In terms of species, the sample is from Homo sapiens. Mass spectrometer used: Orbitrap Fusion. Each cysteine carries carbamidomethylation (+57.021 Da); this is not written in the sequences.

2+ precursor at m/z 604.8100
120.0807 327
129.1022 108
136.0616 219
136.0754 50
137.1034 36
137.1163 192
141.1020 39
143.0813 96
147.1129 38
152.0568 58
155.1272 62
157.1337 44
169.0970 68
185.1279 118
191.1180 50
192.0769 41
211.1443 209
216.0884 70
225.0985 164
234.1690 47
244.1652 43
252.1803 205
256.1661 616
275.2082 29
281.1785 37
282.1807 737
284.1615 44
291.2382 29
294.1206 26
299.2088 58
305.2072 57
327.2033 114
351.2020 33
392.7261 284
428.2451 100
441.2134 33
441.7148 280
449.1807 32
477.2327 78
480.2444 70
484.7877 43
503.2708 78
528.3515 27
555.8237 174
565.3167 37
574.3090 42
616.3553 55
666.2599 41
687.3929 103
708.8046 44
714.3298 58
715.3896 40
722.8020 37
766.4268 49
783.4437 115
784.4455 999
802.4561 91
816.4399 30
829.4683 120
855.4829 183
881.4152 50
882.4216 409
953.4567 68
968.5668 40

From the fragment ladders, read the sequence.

Precursor (2+) at m/z 604.8100: neutral mass 1207.605 Da.

y series, C-terminal residue first, counted from water plus a proton (19.018):
y1 185.1279: +166.1101 = R(+10.01)
y2 282.1807: +97.0528 = P
y3 449.1807: +167.0000 = S(+79.97)
y5 714.3298: +265.1491 = possibly H + K (order not shown)
y7 882.4216: +168.0918 = possibly A + P (order not shown)
y8 953.4567: +71.0351 = A
Gap from the last y ion to MH+: 255.16 = possibly R + V (order not shown)

b ladder, starting at 1.007 for a proton, read from the N-terminus:
b2 143.0813: +142.0740 = tentatively A + A
b3 256.1661: +113.0848 = L/I
b4 327.2033: +71.0372 = A

From these steps alone: <gap 142.0740>LA<gap 168.0918><gap 265.1491>S[Phospho]PR[Label:13C(6)15N(4)]. Leu and Ile weigh the same, so both are written L.

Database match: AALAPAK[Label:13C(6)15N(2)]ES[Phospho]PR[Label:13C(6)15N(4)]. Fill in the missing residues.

AA accounts for the 142.0740 gap (calc. 142.074).
PA accounts for the 168.0918 gap (calc. 168.090).
K[Label:13C(6)15N(2)]E accounts for the 265.1491 gap (calc. 265.152).
Calculated mass 1207.608 Da; observed 1207.605 Da.

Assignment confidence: secure
Peak annotations: 185.1279: y1, 282.1807: y2, 449.1807: y3, 714.3298: y5, 882.4216: y7, 441.7148: y7++, 953.4567: y8, 477.2327: y8++, 143.0813: b2, 256.1661: b3, 327.2033: b4, 351.2020: y3-H3PO4, 480.2444: y4-H3PO4, 616.3553: y5-H3PO4, 687.3929: y6-H3PO4, 784.4455: y7-H3PO4, 392.7261: y7-H3PO4++, 855.4829: y8-H3PO4, 428.2451: y8-H3PO4++, 968.5668: y9-H3PO4, 484.7877: y9-H3PO4++, 829.4683: b9-H3PO4, 299.2088: a4, 555.8237: precursor-H3PO4++, 141.1020: internal-AP-CO, 169.0970: internal-AP, 305.2072: internal-PAK[Label:13C(6)15N(2)]